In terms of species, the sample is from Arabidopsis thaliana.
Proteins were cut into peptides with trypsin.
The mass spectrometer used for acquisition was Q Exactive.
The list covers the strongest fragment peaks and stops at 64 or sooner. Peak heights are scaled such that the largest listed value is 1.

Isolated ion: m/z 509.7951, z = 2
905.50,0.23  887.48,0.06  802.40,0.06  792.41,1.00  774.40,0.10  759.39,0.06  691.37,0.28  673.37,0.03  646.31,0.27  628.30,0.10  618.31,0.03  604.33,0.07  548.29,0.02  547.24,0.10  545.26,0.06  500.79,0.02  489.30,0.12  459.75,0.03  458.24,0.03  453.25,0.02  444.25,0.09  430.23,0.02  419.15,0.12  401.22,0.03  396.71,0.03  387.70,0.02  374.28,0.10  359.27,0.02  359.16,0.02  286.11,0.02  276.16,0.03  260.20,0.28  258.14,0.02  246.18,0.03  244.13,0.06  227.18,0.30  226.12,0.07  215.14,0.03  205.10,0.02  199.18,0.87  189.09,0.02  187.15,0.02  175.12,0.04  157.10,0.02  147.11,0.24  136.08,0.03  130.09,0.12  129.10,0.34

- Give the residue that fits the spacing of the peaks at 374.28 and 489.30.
  Gap: 115.02 | Match: aspartate (D) | Residue mass: 115.03

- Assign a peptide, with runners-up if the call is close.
  ILTSDDKVK [0.99]

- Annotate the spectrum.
  792.41 -> y7, 199.18 -> a2, 129.10 -> y1-H2O, 227.18 -> b2, 691.37 -> y6, 147.11 -> y1, 905.50 -> y8, 130.09 -> y1-NH3, 419.15 -> internal TSDD, 489.30 -> y4, 774.40 -> y7-H2O, 374.28 -> y3, 444.25 -> y8-H2O 2+, 604.33 -> y5, 244.13 -> internal DK, 887.48 -> y8-H2O, 396.71 -> y7 2+, 246.18 -> y2, 215.14 -> internal LT, 387.70 -> y7-H2O 2+, 500.79 -> prec-H2O 2+, 453.25 -> y8 2+, 189.09 -> internal TS, 187.15 -> internal LT-CO

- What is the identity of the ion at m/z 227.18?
  The ion at m/z 227.18 is b2, corresponding to the first 2 residues (IL), charge 1+.

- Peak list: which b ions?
  b2.

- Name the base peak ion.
  m/z 792.41 is y7: the last 7 residues (TSDDKVK), charge 1+.

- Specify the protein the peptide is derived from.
  Succinate--CoA ligase [ADP-forming] subunit beta, mitochondrial (At2g20420, O82662), residues 338 to 346 (shared; other genes: 2).